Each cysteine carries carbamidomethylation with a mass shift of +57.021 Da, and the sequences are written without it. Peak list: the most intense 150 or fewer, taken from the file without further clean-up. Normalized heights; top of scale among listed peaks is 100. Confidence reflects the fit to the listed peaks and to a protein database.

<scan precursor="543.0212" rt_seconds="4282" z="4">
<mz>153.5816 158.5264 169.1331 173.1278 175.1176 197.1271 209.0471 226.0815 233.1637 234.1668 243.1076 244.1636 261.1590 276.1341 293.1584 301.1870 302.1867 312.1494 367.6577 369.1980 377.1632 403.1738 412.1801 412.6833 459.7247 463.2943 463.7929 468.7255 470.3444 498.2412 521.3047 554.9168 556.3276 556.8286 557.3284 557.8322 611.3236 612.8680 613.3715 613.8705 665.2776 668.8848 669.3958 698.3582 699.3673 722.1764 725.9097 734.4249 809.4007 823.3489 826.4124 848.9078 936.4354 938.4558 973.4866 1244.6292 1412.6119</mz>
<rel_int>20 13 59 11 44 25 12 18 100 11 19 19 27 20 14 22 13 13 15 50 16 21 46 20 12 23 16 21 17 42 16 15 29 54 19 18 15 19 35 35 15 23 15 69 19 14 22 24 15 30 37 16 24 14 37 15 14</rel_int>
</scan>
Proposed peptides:
- IFPVDSEHSAIFQSLEGHR [0.99]
Mods: none | Theoretical neutral mass: 2168.0651 Da | Intensity explained: 33% | Source protein: 1-deoxy-D-xylulose 5-phosphate reductoisomerase (dxr, A0A0K2GA35) | Organism: Nitrospira moscoviensis | Precursor neutral mass: 2168.056 Da
Ions assigned: y1+ 175.1176, y3+ 369.1980, y4+ 498.2412, y5+ 611.3236, y6+ 698.3582, y7+ 826.4124, y8+ 973.4866, y11+ 1244.6292, b2+ 261.1590, a2+ 233.1637, a2+ M+1 234.1668, y6+ M+1 699.3673

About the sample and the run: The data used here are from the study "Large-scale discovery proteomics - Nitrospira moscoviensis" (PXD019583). Organism of origin: Nitrospira moscoviensis. Experimental condition: run type: fraction series; strain: M-1; genome: NZ_CP011801.1; material: cells; medium: NOB mineral salts medium with nitrite; setting: membrane bioreactor, steady state; extract: soluble protein fraction, high pH reversed-phase fractionated; fraction: high pH fraction 7. Cleavage enzyme: trypsin. Spectrometer: Q Exactive.